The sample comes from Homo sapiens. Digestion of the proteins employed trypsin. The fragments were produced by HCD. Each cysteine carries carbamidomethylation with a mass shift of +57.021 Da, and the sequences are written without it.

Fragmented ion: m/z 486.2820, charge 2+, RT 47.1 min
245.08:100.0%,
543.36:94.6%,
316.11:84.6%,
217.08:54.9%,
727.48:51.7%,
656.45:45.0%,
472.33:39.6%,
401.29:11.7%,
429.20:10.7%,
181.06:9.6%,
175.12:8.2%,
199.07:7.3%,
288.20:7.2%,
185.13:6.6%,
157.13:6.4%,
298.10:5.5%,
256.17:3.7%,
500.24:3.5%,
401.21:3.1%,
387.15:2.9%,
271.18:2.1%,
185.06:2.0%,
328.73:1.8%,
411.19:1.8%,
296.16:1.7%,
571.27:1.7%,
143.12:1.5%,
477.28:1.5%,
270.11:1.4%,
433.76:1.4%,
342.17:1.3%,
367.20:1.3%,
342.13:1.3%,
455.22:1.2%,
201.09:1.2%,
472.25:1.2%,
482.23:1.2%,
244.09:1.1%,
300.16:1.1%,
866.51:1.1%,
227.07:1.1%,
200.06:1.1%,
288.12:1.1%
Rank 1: N(+0.98)EALAALLR (confident, 99%)
Modifications: deamidation on N1 | Formula: C42H74N12O14 | Precursor error: +4.8 ppm | Share of listed intensity explained: 93% | Protein's organism: Homo sapiens | Observed mass: 970.549 Da | Residues the ladder does not order: N1-E2
Peak annotations:
245.08:100.0% "b2",
543.36:94.6% "y5",
316.11:84.6% "b3",
217.08:54.9% "a2",
727.48:51.7% "y7",
656.45:45.0% "y6",
472.33:39.6% "y4",
401.29:11.7% "y3",
429.20:10.7% "b4",
181.06:9.6% "n/a",
175.12:8.2% "y1",
199.07:7.3% "n/a",
288.20:7.2% "y2",
185.13:6.6% "int(AL)",
157.13:6.4% "int(AL-28)",
298.10:5.5% "b3-18",
256.17:3.7% "int(ALA)",
500.24:3.5% "b5",
401.21:3.1% "a4",
387.15:2.9% "n/a",
271.18:2.1% "y2-17",
185.06:2.0% "n/a",
328.73:1.8% "y6^2+",
411.19:1.8% "b4-18",
296.16:1.7% "n/a",
571.27:1.7% "b6",
143.12:1.5% "n/a",
477.28:1.5% "parent-18^2+",
270.11:1.4% "n/a",
433.76:1.4% "n/a",
342.17:1.3% "n/a",
367.20:1.3% "n/a",
342.13:1.3% "n/a",
455.22:1.2% "n/a",
201.09:1.2% "int(EA)",
472.25:1.2% "n/a",
482.23:1.2% "b5-18",
244.09:1.1% "n/a",
300.16:1.1% "n/a",
866.51:1.1% "n/a",
227.07:1.1% "b2-18",
200.06:1.1% "n/a",
288.12:1.1% "a3"